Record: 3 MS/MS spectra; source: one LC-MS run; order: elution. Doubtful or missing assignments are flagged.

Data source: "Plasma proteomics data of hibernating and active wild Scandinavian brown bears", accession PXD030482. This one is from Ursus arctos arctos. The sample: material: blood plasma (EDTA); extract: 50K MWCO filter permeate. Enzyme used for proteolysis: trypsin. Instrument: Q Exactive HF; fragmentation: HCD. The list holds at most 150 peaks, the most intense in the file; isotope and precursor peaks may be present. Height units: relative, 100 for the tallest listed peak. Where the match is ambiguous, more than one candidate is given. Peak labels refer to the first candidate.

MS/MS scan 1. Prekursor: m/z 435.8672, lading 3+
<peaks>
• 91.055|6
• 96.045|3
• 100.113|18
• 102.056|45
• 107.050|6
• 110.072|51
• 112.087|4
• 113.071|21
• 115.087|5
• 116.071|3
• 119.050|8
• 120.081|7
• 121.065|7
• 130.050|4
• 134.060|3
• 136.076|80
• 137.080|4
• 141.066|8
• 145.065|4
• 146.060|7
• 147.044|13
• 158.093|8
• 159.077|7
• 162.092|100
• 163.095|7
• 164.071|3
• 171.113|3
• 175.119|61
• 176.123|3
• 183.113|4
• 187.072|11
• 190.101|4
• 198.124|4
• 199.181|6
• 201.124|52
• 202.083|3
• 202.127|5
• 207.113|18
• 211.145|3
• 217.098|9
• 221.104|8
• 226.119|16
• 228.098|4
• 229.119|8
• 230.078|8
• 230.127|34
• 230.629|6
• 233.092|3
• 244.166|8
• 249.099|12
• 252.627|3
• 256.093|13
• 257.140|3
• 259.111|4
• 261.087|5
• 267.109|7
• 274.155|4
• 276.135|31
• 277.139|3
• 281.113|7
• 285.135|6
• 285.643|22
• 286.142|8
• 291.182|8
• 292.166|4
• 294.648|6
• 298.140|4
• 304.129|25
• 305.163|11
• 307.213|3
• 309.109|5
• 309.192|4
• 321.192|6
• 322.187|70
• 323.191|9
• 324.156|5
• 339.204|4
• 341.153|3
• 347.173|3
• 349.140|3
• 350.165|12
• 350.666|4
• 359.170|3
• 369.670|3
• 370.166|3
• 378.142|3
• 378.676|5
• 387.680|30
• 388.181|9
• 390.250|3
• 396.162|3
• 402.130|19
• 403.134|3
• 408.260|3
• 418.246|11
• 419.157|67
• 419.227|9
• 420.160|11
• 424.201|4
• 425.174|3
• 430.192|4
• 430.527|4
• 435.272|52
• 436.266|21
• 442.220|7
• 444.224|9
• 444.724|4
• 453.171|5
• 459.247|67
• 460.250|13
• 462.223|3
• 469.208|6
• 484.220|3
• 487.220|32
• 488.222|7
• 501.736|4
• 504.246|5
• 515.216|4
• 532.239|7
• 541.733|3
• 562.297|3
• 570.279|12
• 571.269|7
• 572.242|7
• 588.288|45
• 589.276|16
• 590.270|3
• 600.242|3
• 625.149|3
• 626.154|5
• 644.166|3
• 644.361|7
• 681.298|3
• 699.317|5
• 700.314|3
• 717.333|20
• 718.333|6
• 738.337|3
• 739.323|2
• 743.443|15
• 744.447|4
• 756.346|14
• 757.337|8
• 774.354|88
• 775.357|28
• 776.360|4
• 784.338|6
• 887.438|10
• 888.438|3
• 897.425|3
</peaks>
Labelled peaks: y1 = 175.119 | y2 = 322.187 | y3 = 459.247 | y3^2+ = 230.127 | y4 = 588.288 | y4^2+ = 294.648 | y5 = 717.333 | y5^2+ = 359.170 | y6 = 774.354 | y6^2+ = 387.680 | y7 = 887.438 | y7^2+ = 444.224 | y8^2+ = 501.736 | b2 = 304.129 | b3 = 419.157 | b4 = 532.239 | y1-NH3 = 158.093 | y2-NH3 = 305.163 | y3-NH3 = 442.220 | y4-H2O = 570.279 | y4-NH3 = 571.269 | y4-H2O^2+ = 285.643 | y5-H2O = 699.317 | y5-H2O^2+ = 350.165 | y6-H2O = 756.346 | y6-H2O^2+ = 378.676 | b3-NH3 = 402.130 | b4-NH3 = 515.216 | a1 = 162.092 | a2 = 276.135 | a4 = 504.246 | prec-NH3^3+ = 430.192 | int GE-CO = 159.077 | int LG = 171.113 | int GE = 187.072 | int DL-CO = 201.124 | int ND-CO = 202.083 | int DL = 229.119 | int ND = 230.078 | int EH-H2O = 249.099 | int HF-CO = 257.140 | int EH = 267.109 | int HF = 285.135 | int DLG = 286.142 | int GEEH = 453.171 | E immonium = 102.056 | H immonium = 110.072 | R-NH3 immonium = 112.087 | F immonium = 120.081 | Y immonium = 136.076 | Y immonium iso1 = 137.080 | a1 iso1 = 163.095 | y1 iso1 = 176.123 | int DL-CO iso1 = 202.127 | y3^2+ iso1 = 230.629 | a2 iso1 = 277.139 | y2 iso1 = 323.191 | y5-H2O^2+ iso1 = 350.666 | y6^2+ iso1 = 388.181 | b3-NH3 iso1 = 403.134 | b3 iso1 = 420.160 | prec-NH3^3+ iso1 = 430.527 | y7^2+ iso1 = 444.724 | y3 iso1 = 460.250 | y5-H2O iso1 = 700.314 | y5 iso1 = 718.333 | y6 iso1 = 775.357 | y6 iso2 = 776.360 | y7 iso1 = 888.438
Assignment: (+26.02)-YNDLGEEHFR, 85%; or none of these, 15%
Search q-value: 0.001
Order taken from the database: Y1-N2

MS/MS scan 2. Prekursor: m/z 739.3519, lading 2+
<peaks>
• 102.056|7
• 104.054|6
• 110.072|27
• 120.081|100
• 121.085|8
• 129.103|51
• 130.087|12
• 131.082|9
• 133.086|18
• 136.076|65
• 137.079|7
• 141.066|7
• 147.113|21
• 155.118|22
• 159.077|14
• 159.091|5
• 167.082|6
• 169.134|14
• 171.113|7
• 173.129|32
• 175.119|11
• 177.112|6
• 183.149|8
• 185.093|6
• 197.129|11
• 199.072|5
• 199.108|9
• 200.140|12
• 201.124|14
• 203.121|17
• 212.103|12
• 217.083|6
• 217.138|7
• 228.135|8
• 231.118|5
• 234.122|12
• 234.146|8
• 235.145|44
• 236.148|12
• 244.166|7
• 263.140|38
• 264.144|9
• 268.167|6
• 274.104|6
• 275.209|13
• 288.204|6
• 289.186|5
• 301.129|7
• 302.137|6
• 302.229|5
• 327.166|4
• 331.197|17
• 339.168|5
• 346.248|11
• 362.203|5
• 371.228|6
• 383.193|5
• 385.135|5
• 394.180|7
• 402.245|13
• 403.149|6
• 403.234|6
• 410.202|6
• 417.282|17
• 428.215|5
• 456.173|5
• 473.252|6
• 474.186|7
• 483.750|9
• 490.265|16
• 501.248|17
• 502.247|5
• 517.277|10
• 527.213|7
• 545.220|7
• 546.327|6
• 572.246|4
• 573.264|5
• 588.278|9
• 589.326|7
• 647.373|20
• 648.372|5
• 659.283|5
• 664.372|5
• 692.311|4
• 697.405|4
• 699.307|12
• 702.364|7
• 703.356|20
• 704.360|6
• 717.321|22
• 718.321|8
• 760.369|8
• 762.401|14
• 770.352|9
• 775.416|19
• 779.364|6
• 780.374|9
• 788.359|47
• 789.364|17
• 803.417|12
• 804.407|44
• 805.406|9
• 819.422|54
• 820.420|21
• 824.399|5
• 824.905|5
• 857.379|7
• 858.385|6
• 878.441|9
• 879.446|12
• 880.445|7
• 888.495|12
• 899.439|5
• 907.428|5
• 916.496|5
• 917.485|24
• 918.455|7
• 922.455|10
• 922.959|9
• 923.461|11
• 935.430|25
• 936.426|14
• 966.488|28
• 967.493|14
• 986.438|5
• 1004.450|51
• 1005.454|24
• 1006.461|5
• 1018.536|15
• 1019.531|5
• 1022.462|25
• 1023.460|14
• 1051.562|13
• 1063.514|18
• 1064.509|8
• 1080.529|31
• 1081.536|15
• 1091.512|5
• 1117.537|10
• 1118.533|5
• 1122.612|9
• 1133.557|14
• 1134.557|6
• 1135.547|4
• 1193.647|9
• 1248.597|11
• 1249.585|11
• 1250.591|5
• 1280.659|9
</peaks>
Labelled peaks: y1 = 175.119 | y2 = 288.204 | y3 = 402.245 | y4 = 517.277 | y5 = 703.356 | y6 = 804.407 | y7 = 917.485 | y8 = 1018.536 | y9 = 1133.557 | y10 = 1248.597 | b2 = 159.077 | y8-NH3^2+ = 501.248 | b2-H2O = 141.066 | b3-H2O = 212.103 | a2 = 131.082 | W immonium = 159.091 | y5 iso1 = 704.360 | y6 iso1 = 805.406 | y8 iso1 = 1019.531 | y9 iso1 = 1134.557
Assignment: ASADDTLTWN(+0.98)NLR, 80%; or ASADDTLTWNN(+0.98)LR, 10%
These differ only in where the modification sits.

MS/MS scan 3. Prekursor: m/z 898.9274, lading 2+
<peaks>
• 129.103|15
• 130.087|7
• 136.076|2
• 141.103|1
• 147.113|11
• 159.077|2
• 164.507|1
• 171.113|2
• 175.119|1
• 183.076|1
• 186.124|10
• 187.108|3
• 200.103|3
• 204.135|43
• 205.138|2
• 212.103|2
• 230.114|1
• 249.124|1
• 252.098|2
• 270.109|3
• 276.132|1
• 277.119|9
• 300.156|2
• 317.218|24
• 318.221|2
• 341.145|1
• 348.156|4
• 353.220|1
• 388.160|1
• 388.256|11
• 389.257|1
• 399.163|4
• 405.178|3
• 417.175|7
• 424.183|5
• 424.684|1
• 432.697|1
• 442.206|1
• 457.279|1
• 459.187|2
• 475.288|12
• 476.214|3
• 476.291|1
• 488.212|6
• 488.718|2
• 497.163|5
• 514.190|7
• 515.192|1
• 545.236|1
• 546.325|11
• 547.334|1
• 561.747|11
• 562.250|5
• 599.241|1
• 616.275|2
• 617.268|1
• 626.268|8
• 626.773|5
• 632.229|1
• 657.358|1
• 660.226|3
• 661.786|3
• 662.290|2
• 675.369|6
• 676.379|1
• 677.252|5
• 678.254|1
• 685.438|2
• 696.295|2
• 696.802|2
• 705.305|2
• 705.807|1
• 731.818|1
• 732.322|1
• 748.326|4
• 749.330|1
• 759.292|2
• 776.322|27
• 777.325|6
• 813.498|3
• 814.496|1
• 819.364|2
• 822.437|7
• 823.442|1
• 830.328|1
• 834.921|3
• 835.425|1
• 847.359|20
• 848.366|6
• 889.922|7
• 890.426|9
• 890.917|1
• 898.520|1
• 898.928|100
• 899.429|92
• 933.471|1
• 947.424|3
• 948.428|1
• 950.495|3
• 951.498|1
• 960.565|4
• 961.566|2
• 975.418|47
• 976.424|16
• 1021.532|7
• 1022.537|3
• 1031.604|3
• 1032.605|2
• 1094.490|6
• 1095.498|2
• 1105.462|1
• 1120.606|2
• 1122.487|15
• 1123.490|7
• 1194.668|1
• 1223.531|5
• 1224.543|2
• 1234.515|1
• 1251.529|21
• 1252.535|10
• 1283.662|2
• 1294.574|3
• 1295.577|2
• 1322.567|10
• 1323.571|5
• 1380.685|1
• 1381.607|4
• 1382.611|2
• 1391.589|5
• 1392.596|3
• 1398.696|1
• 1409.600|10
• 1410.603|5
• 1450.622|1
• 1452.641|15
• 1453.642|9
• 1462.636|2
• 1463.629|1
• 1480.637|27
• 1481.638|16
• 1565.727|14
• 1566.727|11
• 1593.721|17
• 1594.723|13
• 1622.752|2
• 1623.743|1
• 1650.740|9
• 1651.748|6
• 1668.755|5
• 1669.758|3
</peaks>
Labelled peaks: -
Assignment: no confident match